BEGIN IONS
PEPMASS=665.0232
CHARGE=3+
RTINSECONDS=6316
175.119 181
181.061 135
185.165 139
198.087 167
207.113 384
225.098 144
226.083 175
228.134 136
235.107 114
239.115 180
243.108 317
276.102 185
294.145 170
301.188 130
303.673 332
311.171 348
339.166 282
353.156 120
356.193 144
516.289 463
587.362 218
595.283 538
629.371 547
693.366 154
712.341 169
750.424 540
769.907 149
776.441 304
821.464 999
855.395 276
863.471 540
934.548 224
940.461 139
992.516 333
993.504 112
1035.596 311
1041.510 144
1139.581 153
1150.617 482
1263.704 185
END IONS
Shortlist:
  QNIVSGMLDTIAYNVARK - 0.99
Elemental formula: C86H145N25O27S
Protein: Phenylalanine--tRNA ligase beta subunit (pheT, Q8CWX2)
Taxon: Streptococcus mutans
Labelled peaks: AY-CO internal = 207.11, b2-H2O = 225.10, b2-NH3 = 226.08, NI internal = 228.13, AY internal = 235.11, b2 = 243.11, SGM internal = 276.10, b3-NH3 = 339.17, b3 = 356.19, y5 = 587.36, b7-H2O = 712.34, y6 = 750.42, y14++ = 769.91, y7 = 821.46, y8 = 934.55, b9-H2O = 940.46, y9 = 1035.60, b10-H2O = 1041.51, y10 = 1150.62, y11 = 1263.70
Likely also present: THNLEPYFESFINNLR, charge 3, m/z 665.33; its peaks: y1 = 175.12, b2 = 239.12, b3 = 353.16, y4 = 516.29, b5 = 595.28, y5 = 629.37, y6 = 776.44, b7 = 855.40, y7 = 863.47, y8 = 992.52, y9 = 1139.58

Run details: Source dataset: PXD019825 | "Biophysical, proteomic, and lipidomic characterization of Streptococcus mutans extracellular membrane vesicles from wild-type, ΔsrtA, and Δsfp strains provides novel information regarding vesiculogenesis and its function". The sample under study is from Streptococcus mutans serotype C. The sample: material: cytoplasmic membrane; medium: Terleckyj defined medium; genotype: wild type. Peptides were generated by digestion with trypsin. Instrument for these spectra: Q Exactive HF.